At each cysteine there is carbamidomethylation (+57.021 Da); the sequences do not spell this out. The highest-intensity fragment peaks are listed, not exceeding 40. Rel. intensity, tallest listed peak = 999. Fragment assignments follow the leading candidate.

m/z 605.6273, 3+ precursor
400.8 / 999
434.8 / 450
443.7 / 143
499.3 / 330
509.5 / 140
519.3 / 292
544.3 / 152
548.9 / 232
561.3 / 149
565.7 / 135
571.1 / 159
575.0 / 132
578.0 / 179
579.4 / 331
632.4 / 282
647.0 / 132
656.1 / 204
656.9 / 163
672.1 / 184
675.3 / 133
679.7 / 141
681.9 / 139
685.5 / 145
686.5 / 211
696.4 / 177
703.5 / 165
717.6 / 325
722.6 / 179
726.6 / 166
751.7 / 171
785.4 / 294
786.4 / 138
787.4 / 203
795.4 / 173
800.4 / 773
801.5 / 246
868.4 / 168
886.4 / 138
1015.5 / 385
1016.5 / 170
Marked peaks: nothing assigned
Match: unidentified
Neutral mass: 1813.860 Da

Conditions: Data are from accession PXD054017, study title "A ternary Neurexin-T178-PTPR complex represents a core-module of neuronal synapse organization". The study covers Mus musculus and Rattus norvegicus. Recorded for this sample: material: brain membrane fraction; treatment: affinity purification with anti-RTN4R; method: Orbitrap Elite, CID top10. Digestion: trypsin. Fragment masses are of low resolution, good to about 0.5 m/z.